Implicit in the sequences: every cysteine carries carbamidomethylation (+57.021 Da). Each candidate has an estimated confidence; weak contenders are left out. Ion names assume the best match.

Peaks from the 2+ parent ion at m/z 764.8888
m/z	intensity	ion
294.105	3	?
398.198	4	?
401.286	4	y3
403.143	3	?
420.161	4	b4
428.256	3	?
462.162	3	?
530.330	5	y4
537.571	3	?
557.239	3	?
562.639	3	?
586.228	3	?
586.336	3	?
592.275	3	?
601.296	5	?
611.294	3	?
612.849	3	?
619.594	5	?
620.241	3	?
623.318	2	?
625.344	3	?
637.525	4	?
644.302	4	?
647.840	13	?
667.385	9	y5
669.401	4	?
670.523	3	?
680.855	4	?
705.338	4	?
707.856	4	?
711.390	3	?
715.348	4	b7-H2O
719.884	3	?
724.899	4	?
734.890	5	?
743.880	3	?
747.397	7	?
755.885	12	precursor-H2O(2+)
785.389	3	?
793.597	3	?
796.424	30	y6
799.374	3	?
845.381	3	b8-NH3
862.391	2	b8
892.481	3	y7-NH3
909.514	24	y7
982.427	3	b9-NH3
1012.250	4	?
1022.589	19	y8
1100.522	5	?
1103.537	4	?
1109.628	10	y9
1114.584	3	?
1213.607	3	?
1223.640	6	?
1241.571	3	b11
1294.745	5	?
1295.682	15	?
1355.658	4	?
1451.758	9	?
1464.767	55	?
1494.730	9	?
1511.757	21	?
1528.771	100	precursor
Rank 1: SM(+15.99)ANSLIEHELIR
Chance of being right: 99%
Runners-up: -
Mods: oxidation on M2 | Chemical formula: C64H109N19O22S | Calculated monoisotopic mass: 1527.7715 Da | Cleavages seen: 8 of 12 | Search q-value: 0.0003 | Order not fixed by the main ion series: S1-N4, I12-R13

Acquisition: The proteins had been digested by trypsin. The instrument used was timsTOF Pro.